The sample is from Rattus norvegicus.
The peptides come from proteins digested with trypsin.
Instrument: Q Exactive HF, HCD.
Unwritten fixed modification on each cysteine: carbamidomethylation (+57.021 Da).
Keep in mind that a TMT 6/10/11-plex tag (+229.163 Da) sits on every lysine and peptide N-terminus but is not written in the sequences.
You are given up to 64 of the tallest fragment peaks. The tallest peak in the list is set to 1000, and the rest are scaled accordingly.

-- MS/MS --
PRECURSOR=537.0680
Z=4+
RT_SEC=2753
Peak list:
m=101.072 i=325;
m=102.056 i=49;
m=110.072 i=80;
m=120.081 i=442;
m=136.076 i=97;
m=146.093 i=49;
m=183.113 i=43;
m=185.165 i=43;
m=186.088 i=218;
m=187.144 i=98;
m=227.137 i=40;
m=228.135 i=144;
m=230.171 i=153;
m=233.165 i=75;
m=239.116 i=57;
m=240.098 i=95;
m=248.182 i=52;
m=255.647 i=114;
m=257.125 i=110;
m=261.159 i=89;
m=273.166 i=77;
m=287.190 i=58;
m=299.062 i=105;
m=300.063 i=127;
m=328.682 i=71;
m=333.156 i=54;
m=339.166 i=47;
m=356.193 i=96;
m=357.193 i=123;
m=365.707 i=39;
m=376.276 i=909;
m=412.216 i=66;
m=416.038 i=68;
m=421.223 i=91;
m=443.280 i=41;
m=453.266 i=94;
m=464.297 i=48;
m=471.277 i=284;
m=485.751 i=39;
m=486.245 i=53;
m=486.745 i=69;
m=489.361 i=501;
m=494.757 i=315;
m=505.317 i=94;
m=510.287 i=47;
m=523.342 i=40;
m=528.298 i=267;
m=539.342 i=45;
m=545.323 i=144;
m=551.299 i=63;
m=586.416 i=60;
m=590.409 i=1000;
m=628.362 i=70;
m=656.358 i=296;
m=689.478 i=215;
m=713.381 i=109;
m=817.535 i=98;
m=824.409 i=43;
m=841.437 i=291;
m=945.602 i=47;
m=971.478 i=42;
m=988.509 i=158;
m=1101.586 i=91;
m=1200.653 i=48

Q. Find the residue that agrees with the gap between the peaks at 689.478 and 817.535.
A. A residue mass of 128.059, that of glutamine (Q), matches the observed gap of 128.057.

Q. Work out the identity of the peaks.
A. {"y1": 376.276, "y2": 489.361, "y3": 590.409, "y4": 689.478, "y5": 817.535, "y6": 945.602, "b1": 287.190, "b3": 471.277, "b4": 528.298, "b5": 656.358, "b6": 713.381, "b7": 841.437, "b8": 988.509, "b9": 1101.586, "b10": 1200.653, "y6-H2O++": 464.297, "b3-H2O": 453.266, "b4-H2O": 510.287, "b7-NH3": 824.409, "b8-NH3": 971.478, "a3": 443.280, "a5": 628.362, "internal-GQ": 186.088, "internal-VQ": 228.135, "internal-FL-CO": 233.165, "internal-QQ": 257.125, "internal-FL": 261.159, "internal-GQF": 333.156, "internal-VQQ": 356.193, "Q immonium": 101.072, "F immonium": 120.081, "cleaved tag": 230.171}

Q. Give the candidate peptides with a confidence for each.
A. GPSGQGQFLVQQVTLK (confident, 99%)